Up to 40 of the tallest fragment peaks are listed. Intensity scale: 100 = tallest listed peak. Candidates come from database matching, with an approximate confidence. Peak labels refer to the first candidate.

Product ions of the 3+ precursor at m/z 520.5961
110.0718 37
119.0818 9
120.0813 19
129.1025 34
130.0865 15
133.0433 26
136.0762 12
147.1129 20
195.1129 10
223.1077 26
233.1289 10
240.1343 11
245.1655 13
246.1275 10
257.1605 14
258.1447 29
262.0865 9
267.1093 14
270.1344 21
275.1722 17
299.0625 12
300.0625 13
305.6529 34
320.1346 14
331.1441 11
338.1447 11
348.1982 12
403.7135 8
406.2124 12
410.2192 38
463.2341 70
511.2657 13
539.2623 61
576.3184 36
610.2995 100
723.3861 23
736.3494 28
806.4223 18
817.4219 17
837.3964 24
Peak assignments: 147.1129 y1, 275.1722 y2, 406.2124 y3, 463.2341 y4, 576.3184 y5, 736.3494 y6, 837.3964 y7, 511.2657 y9²⁺, 410.2192 b3, 539.2623 b4, 270.1344 b4²⁺, 610.2995 b5, 305.6529 b5²⁺, 723.3861 b6, 129.1025 y1-H2O, 130.0865 y1-NH3, 257.1605 y2-H2O, 258.1447 y2-NH3, 806.4223 b7-H2O, 403.7135 b7-H2O²⁺, 245.1655 a2, 262.0865 internal-TC[+57.0215], 267.1093 internal-HE, 320.1346 internal-HEA-H2O, 331.1441 internal-C[+57.0215]IG, 338.1447 internal-HEA, 110.0718 immonium H, 120.0813 immonium F, 133.0433 immonium C(cam)
Match: [+26.0157]-VFHEAITC[+57.0215]IGMQK
Certainty: 0.90
Alternative assignments: -
Calculated mass: 1558.7636 Da
Error: +1.8 ppm
Share of listed intensity explained: 84%
Bonds covered: 10 of 12
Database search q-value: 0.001
Neutral mass: 1558.766 Da

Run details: The sample material stems from Ursus arctos arctos. Conditions of this sample: material: blood plasma (EDTA); extract: 50K MWCO filter permeate. The digestion used trypsin. Spectra were acquired by HCD fragmentation; the instrument was Q Exactive HF.